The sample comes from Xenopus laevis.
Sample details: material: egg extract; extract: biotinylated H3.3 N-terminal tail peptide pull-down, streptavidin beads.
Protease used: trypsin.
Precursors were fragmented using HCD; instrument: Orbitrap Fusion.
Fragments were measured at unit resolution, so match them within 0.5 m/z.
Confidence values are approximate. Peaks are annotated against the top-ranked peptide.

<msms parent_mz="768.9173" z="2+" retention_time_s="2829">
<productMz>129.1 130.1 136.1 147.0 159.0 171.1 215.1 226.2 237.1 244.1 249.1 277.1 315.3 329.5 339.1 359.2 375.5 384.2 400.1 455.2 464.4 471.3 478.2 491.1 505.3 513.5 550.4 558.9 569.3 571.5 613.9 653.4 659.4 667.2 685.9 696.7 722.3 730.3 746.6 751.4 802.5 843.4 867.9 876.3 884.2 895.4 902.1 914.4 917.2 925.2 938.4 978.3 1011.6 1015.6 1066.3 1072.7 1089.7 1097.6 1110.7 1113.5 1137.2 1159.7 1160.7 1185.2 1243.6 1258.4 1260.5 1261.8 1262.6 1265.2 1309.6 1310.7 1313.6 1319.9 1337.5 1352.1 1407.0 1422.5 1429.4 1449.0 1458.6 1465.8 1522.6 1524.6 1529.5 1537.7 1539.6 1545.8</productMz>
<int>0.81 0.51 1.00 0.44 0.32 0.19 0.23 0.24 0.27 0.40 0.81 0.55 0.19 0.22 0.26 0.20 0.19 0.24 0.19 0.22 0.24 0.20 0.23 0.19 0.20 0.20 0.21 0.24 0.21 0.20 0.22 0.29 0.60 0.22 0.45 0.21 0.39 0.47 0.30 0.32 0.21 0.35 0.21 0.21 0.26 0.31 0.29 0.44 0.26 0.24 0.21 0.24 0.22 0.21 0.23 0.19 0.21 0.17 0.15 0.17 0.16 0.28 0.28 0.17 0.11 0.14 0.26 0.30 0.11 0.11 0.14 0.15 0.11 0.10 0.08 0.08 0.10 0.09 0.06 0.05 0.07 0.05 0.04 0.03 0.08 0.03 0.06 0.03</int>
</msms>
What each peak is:
| m/z | ion |
|---|---|
| 147.0 | y1 +K |
| 659.4 | y6 |
| 730.3 | y7 +A |
| 843.4 | y8 +I |
| 914.4 | y9 +A |
| 1015.6 | y10 +T |
| 1159.7 | y12 +GS |
| 1260.5 | y13 +T |
| 277.1 | b2 +YL |
| 1261.8 | b13 |
| 129.1 | y1-H2O |
| 249.1 | a2 |
| 1243.6 | b13-H2O or y13-NH3 |
Best hit: YLTGSTAIAGVQVEK
Certainty: high, 99%
Modifications: none | Elemental formula: C68H113N17O23 | Calculated monoisotopic mass: 1535.8195 Da | Intensity explained: 27% | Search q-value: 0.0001 | Measured neutral mass: 1535.820 Da